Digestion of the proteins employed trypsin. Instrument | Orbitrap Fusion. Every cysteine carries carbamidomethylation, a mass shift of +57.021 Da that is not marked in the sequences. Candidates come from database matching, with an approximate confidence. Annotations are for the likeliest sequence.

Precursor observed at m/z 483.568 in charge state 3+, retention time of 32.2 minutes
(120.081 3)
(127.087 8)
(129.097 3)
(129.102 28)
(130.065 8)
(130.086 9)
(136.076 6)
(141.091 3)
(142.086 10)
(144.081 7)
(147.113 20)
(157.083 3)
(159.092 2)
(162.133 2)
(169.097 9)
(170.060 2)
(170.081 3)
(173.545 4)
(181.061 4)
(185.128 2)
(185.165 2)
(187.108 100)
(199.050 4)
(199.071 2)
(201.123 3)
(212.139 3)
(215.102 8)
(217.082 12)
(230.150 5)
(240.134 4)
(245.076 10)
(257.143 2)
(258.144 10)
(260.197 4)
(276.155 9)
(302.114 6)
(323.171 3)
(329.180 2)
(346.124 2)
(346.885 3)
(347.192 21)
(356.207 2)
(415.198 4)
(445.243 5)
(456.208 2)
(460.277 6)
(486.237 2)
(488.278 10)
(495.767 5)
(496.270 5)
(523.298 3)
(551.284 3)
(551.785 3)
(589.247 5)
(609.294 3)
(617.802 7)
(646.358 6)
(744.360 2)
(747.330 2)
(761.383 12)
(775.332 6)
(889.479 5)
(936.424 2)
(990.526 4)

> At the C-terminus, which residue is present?
K, lysine.

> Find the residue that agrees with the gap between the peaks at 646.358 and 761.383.
The gap equals 115.025 and corresponds to aspartate (D), which has a residue mass of 115.027.

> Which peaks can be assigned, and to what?
147.11 y1 | 276.16 y2 | 347.19 y3 | 460.28 y4 | 646.36 y5 | 761.38 y6 | 889.48 y7 | 445.24 y7²⁺ | 990.53 y8 | 495.77 y8²⁺ | 617.80 y10²⁺ | 215.10 b2 | 129.10 y1-H2O | 130.09 y1-NH3 | 258.14 y2-H2O | 329.18 y3-H2O | 744.36 y6-NH3 | 551.28 y9-H2O²⁺ | 609.29 y10-NH3²⁺ | 187.11 a2 | 185.13 internal IA | 212.14 internal TK-H2O | 217.08 internal DE-CO | 230.15 internal TK | 245.08 internal DE | 302.11 internal DW | 346.12 internal DET | 415.20 internal DWI | 486.24 internal DWIA | 159.09 imm(W) | 496.27 y8²⁺ iso1 | 551.79 y9-H2O²⁺ iso1

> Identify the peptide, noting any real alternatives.
1. DVDETKDWIAEK (secure)

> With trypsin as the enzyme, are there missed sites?
Missed cleavages: 1; C-terminal to K6.